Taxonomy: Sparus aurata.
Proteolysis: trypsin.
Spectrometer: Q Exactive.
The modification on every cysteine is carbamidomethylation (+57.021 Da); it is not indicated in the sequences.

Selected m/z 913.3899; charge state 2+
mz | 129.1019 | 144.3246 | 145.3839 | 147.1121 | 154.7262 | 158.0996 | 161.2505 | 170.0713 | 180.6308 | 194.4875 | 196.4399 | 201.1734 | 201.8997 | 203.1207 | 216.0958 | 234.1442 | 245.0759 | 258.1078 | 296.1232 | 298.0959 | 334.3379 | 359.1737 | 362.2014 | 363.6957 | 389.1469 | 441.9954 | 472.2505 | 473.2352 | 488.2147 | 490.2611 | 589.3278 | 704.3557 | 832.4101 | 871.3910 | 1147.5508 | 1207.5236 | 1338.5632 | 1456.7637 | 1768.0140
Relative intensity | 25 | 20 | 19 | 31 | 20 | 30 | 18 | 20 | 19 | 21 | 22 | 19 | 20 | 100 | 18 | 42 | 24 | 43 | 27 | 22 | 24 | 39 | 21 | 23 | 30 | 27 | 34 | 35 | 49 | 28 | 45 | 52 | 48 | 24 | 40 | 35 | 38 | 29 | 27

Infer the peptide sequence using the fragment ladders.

For precursor m/z 913.3899 and charge 2+: neutral mass 1824.765 Da.

y ions read from the C-terminal end; the starting point is water plus a proton (19.018):
y1 147.1121: +128.0943 = K
y2 234.1442: +87.0321 = S
y3 362.2014: +128.0572 = Q
y4 490.2611: +128.0597 = Q
y5 589.3278: +99.0667 = V
y6 704.3557: +115.0279 = D
y7 832.4101: +128.0544 = Q
y(n) 1207.5236: +375.1135 = unidentified residues
y(n) 1338.5632: +131.0396 = M
Whole peptide (MH+) minus the last y ion: 487.21 = unidentified residues

The b series is read from the N-terminus and starts from a proton (1.007):
b(n) 359.1737: +358.1664 = unidentified residues
b(n) 488.2147: +129.0410 = E

These steps get as far as (358.1664 Da)EM(375.1135 Da)QDVQQSK, leaving the gaps open.

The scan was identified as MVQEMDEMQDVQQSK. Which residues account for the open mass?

358.1664 = MVQ (calculated 358.167)
375.1135 = DEM (calculated 375.110)
Total: 1824.769 Da calculated, 1824.765 Da from the precursor.

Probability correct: 0.99
Fragment ions: 147.1121 is y1 | 234.1442 is y2 | 362.2014 is y3 | 490.2611 is y4 | 589.3278 is y5 | 704.3557 is y6 | 832.4101 is y7 | 1207.5236 is y10 | 1338.5632 is y11 | 359.1737 is b3 | 488.2147 is b4 | 129.1019 is y1-H2O | 472.2505 is y4-H2O | 473.2352 is y4-NH3 | 203.1207 is a2 | 216.0958 is internal QS | 245.0759 is internal DE | 258.1078 is internal QE | 389.1469 is internal QEM